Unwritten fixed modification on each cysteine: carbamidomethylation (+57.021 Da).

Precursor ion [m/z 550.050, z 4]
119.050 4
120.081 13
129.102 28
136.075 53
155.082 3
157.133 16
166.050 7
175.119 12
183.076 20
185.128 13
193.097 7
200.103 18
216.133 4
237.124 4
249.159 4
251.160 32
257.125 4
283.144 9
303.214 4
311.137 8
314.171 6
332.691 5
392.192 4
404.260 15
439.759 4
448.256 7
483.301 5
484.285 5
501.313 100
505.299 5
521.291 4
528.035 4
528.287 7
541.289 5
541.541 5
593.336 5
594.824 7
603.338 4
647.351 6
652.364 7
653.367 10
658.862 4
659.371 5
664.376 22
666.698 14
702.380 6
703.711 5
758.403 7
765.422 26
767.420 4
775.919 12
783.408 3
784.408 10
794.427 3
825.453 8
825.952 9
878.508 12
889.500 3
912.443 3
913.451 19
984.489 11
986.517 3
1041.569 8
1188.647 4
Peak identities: 175.12 is y1 | 303.21 is y2 | 404.26 is y3 | 501.31 is y4 | 251.16 is y4++ | 664.38 is y5 | 332.69 is y5++ | 765.42 is y6 | 878.51 is y7 | 439.76 is y7++ | 1041.57 is y8 | 521.29 is y8++ | 1188.65 is y9 | 594.82 is y9++ | 658.86 is y10++ | 702.38 is y11++ | 775.92 is y12++ | 825.45 is y13++ | 889.50 is y14++ | 593.34 is y14+++ | 666.70 is y16+++ | 200.10 is b2 | 257.13 is b3 | 647.35 is b6 | 794.43 is b7 | 483.30 is y4-H2O | 484.29 is y4-NH3 | 183.08 is b2-NH3 | 758.40 is b13-H2O++ | 216.13 is internal SK | 283.14 is internal FY-CO | 311.14 is internal FY | 448.26 is internal GYKV | 120.08 is Imm-F | 136.08 is Imm-Y | 825.95 is y13++ iso1
Proposed sequence: AQGYKVFSKFYLTYPTKR
Estimated probability: 99%
Chemical formula: C106H157N25O26
Protein: BTB/POZ domain-containing protein KCTD14 (KCTD14, Q9BQ13)
Protein positions: 223-240
Species: Homo sapiens
Likely interfering peptide: LAEMFSSLAK (2+), giving 185.13 is b2 | 314.17 is b3 | 505.30 is y5 | 652.36 is y6 | 783.41 is y7 | 912.44 is y8

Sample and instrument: The sample is from Homo sapiens. Proteins were digested with trypsin. Fragmentation mode: HCD.